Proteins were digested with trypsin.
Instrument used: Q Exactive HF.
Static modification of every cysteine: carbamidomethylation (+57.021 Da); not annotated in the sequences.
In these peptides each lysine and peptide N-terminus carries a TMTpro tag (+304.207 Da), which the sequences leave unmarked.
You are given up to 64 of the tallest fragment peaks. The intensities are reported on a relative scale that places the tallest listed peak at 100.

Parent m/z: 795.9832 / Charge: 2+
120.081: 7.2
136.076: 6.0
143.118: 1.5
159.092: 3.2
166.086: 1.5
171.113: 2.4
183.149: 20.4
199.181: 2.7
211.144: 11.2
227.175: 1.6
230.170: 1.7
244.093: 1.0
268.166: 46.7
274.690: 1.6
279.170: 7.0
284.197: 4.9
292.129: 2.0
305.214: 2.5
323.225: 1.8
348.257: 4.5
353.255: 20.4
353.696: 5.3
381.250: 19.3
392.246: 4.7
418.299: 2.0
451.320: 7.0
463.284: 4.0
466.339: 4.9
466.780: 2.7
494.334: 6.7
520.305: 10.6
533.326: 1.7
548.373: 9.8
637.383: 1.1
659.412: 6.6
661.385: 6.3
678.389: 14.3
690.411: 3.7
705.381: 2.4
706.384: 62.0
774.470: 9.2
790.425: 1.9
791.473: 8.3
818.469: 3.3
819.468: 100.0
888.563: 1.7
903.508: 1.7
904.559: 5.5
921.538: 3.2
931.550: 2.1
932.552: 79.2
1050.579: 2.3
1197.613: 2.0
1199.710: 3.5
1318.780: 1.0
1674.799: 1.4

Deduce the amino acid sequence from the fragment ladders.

A precursor at m/z 795.9832 with charge 2+ means a neutral mass of 1589.952 Da.

y ladder as read from the C-terminus, with water plus a proton (19.018) as the base:
y1 166.086: +147.068 = F
y2 279.170: +113.084 = L/I
y ion 659.412: +380.242 = residues not identified by this step
How far from the last y ion to MH+? 931.55 = residues not identified by this step

From the N-terminus, the b series, with one proton (1.007) as its origin:
b1 392.246: +391.239 = S with the terminal +304.21
b2 463.284: +71.038 = A
b3 520.305: +57.021 = G
b4 706.384: +186.079 = W
b5 819.468: +113.084 = L/I
b6 932.552: +113.084 = L/I
b ion 1199.710: +267.158 = residues not identified by this step
Final b -> MH+ less water: 373.24 = residues not identified by this step

b 1199.710 plus y 279.170 differs from the neutral mass plus two protons by 113.09 = L/I

From these steps alone: SAGWLL(267.158 Da)LLF. L stands for leucine or isoleucine, which have the same mass.

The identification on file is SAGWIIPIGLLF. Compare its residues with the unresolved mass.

267.158 Da is PIG, whose residues add up to 267.158.
The peptide's calculated mass is 1589.951 Da.

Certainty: 0.99
Peak labels: 120.081 is F immonium, 143.118 is int. IG-CO, 159.092 is W immonium, 166.086 is y1, 171.113 is int. IG, 183.149 is int. IP-CO, 199.181 is int. II-CO, 211.144 is int. IP, 227.175 is int. II, 268.166 is int. PIG, 279.170 is y2, 284.197 is int. IGL, 305.214 is intact tag, 381.250 is int. IPIG, 392.246 is b1, 463.284 is b2, 494.334 is int. PIGLL, 520.305 is b3, 659.412 is y6, 678.389 is a4, 706.384 is b4, 791.473 is a5, 819.468 is b5, 904.559 is a6, 932.552 is b6, 1199.710 is b9